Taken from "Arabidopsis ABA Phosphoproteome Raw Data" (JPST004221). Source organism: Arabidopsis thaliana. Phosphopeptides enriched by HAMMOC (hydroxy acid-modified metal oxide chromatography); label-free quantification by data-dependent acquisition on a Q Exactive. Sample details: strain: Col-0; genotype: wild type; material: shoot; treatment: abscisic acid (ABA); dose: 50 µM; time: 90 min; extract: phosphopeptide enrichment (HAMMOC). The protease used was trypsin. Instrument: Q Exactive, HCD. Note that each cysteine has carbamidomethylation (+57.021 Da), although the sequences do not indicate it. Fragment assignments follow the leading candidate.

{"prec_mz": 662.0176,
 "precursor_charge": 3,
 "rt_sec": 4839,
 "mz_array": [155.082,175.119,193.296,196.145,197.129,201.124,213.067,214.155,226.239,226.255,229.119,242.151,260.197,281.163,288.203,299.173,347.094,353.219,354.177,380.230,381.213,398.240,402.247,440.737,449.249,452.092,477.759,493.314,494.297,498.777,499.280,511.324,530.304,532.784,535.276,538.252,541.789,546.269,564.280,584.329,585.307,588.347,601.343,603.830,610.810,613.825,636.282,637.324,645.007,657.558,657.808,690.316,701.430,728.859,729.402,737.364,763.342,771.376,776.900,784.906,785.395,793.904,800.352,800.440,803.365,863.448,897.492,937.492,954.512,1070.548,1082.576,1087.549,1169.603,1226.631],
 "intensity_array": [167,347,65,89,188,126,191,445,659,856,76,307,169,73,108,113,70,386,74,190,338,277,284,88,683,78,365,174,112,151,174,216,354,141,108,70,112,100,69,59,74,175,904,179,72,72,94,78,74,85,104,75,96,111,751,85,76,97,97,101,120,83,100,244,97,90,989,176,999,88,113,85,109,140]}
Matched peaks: 954.51 (y9), 897.49 (y8), 601.34 (y5), 729.40 (y6), 449.25 (y8^2), 214.16 (a2), 477.76 (y9^2), 530.30 (y4), 175.12 (y1), 381.21 (b4-17), 242.15 (b2), 402.25 (y3), 398.24 (b4), 800.44 (y7), 511.32 (b5), 380.23 (b4-18), 937.49 (y9-17), 493.31 (b5-18), 155.08 (GP internal), 1226.63 (y12), 785.40 (y15-17^2), 1082.58 (y10), 299.17 (b3), 494.30 (b5-17), 541.79 (y10^2), 728.86 (y14-17^2), 1169.60 (y11), 288.20 (y2), 784.91 (y15-18^2), 440.74 (y8-17^2), 1087.55 (b11), 737.36 (y14^2), 793.90 (y15^2), 585.31 (y11^2), 354.18 (QGPA internal), 281.16 (b3-18)
First choice: QIGVIGW[+3.9949]GSQGPAQAQNLR, highly likely, 85%
PTMs: oxidation to kynurenine on W7
Chemical formula: C85H138N28O27
Calculated mass: 1983.0286 Da
Error: +1.2 ppm
Intensity explained: 64%
Bond coverage: 16 of 18
Protein's organism: Arabidopsis thaliana
Precursor neutral mass: 1983.031 Da